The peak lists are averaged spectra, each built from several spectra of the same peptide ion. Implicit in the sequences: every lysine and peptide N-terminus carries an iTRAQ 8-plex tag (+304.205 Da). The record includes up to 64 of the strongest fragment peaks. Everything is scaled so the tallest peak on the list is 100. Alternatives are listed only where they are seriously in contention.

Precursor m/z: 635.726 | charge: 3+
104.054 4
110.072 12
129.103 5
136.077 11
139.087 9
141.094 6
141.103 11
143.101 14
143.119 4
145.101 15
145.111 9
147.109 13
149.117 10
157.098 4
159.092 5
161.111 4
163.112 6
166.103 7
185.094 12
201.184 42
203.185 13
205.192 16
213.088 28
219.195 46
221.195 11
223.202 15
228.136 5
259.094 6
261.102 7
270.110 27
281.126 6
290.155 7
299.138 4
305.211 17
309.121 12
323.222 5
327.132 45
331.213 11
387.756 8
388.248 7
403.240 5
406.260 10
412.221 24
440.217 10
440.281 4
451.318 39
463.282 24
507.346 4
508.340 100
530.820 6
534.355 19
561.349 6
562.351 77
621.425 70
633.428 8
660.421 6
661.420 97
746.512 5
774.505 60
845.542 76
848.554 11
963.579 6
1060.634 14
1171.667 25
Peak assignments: {"508.340": "y2", "661.420": "b4", "562.351": "b3", "845.542": "b6", "621.425": "y3", "774.505": "b5", "327.132": "PDGG internal", "451.318": "y1", "213.088": "PD internal", "270.110": "PDG internal", "1171.667": "b10", "463.282": "b2", "534.355": "a3", "305.211": "cleaved tag", "1060.634": "y8", "185.094": "PD-CO internal", "848.554": "y6", "406.260": "b1", "440.217": "PDGGI internal", "387.756": "y5-NH3²⁺", "633.428": "a4", "530.820": "y8²⁺", "963.579": "y7", "228.136": "GGI internal", "129.103": "GV-CO internal", "746.512": "a5", "157.098": "GV internal"}
Peptide candidates:
#1 TGVVLAPDGGILGK - 0.99
Molecular formula: C72[13C]14H149N21[15N]2O24
Calculated monoisotopic mass: 1904.1556 Da
Share of listed intensity explained: 67%
Cleavages seen: 12 of 13
Protein's organism: Escherichia coli

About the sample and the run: Sample: Escherichia coli. For these spectra the fragmentation method was HCD.